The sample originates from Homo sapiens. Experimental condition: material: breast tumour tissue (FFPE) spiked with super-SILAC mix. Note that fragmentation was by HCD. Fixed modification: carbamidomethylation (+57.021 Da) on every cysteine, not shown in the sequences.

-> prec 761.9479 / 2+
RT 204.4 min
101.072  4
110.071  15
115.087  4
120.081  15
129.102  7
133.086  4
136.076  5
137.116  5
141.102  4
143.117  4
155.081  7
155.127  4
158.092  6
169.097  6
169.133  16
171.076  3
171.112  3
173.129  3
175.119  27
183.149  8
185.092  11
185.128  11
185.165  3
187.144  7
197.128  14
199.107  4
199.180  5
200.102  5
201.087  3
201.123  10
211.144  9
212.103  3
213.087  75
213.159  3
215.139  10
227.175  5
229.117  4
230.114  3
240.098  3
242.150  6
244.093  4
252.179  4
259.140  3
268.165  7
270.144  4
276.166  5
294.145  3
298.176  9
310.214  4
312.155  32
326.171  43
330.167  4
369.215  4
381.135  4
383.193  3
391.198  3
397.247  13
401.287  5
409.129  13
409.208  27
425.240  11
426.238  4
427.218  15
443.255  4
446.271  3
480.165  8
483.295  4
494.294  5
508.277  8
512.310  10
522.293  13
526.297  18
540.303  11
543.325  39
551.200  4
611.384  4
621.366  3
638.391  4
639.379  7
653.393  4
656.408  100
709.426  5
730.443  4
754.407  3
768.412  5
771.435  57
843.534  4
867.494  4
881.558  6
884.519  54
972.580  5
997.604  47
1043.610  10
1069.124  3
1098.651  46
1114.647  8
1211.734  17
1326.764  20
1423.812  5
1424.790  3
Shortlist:
- VPDLTLIDLPGITR (0.80)
- VPDLTIIDLPGITR (0.20)
Leucine and isoleucine cannot be told apart here.
Measured neutral mass: 1521.881 Da
Peak assignments under the best match:
| m/z | ion |
|---|---|
| 656.408 | y6 |
| 213.087 | int. PD |
| 771.435 | y7 |
| 884.519 | y8 |
| 997.604 | y9 |
| 1098.651 | y10 |
| 326.171 | int. PDL |
| 543.325 | y5 |
| 312.155 | b3 |
| 175.119 | y1 |
| 1326.764 | y12 |
| 1211.734 | y11 |
| 169.133 | a2 |
| 427.218 | int. PDLT |
| 197.128 | b2 |
| 397.247 | a4 |
| 540.303 | int. PDLTL |
| 185.092 | int. PD-CO |
| 425.240 | b4 |
| 215.139 | int. LT |
| 201.123 | int. DL-CO |
| 211.144 | int. LP |
| 183.149 | int. LP-CO |
| 508.277 | b5-H2O |
| 187.144 | int. LT-CO |
| 155.081 | int. PG |
| 268.165 | int. LPG |
| 158.092 | y1-NH3 |
| 1423.812 | y13 |
| 227.175 | int. LI |
| 276.166 | y2 |
| 199.180 | int. LI-CO |
| 330.167 | int. DLT |
| 229.117 | int. DL |
| 143.117 | int. GI-CO |
| 369.215 | int. PGIT |
| 171.112 | int. GI |
| 621.366 | b6-H2O |
| 294.145 | b3-H2O |
| 259.140 | y2-NH3 |
| 446.271 | y4 |
| 383.193 | int. DLPG |
| 754.407 | y7-NH3 |